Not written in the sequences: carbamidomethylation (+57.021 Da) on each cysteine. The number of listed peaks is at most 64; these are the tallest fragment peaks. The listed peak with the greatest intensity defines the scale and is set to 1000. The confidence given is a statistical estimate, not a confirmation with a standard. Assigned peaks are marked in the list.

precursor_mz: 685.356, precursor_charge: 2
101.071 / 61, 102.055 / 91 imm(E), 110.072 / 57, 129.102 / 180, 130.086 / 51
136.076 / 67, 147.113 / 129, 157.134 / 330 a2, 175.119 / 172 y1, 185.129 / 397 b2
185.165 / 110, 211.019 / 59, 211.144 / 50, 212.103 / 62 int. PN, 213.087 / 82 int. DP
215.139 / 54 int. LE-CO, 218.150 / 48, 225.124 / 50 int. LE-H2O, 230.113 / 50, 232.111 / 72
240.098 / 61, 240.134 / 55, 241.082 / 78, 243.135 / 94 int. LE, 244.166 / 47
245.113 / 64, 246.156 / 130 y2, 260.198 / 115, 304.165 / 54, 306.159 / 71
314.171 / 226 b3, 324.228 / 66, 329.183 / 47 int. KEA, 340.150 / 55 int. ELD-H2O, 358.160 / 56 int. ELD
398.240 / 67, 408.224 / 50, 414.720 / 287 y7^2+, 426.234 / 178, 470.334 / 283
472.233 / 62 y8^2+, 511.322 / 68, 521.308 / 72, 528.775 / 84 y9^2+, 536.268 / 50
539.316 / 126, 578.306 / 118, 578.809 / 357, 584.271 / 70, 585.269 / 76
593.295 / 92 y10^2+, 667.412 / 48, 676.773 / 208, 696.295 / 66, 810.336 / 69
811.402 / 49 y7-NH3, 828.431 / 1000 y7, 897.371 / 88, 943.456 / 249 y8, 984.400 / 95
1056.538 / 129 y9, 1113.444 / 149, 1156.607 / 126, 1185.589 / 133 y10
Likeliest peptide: ALELDPNNKEAR (99%)
PTMs: none
Calculated monoisotopic mass: 1368.6997 Da
Matched intensity: 50%
Bonds covered: 6 of 11
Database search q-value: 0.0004
Source protein: Stress-induced-phosphoprotein 1 (LOC116296946, A0A6P8I070)
Protein positions: 464-475
Residues whose order the peaks leave open: A1-L2, P6-E10

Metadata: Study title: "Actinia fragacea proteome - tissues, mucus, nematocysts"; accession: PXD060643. This sample is of Actinia fragacea origin. Sample conditions: extract: SDT buffer protein extract, trypsin digest. Enzyme: trypsin. Run on Q Exactive HF, fragmented with HCD.